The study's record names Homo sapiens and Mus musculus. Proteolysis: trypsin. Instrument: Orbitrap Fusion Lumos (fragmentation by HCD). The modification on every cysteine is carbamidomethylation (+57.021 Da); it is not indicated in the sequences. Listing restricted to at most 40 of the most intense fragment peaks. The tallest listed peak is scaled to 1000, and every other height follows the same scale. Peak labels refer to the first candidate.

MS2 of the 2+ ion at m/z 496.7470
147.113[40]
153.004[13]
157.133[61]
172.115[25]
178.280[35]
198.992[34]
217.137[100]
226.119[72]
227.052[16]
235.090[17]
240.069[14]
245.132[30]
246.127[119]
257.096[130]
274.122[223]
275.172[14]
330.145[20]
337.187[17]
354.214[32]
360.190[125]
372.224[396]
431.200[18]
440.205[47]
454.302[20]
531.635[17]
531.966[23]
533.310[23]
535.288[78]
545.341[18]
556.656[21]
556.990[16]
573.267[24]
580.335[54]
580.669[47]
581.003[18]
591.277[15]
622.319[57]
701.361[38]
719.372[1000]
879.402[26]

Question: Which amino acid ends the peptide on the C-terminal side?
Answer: That is lysine (K).

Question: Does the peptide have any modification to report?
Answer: No reportable modification.

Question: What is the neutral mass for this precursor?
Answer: 991.479 Da. Working: subtract the proton mass 1.00728 from the m/z, then multiply by 2.

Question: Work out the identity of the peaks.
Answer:
ion	m/z
y1	147.113
PQ internal	226.119
a2	246.127
b2	274.122
y2	275.172
y3-H2O	354.214
y6^2+	360.190
y3	372.224
y7-H2O^2+	431.200
y7^2+	440.205
y4	535.288
PSYPQ internal	573.267
y5	622.319
y6-H2O	701.361
y6	719.372
y7	879.402

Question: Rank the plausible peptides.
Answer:
  LCPSYPQK (prob. 99%)

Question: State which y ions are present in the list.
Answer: y1, y2, y3, y4, y5, y6 and y7.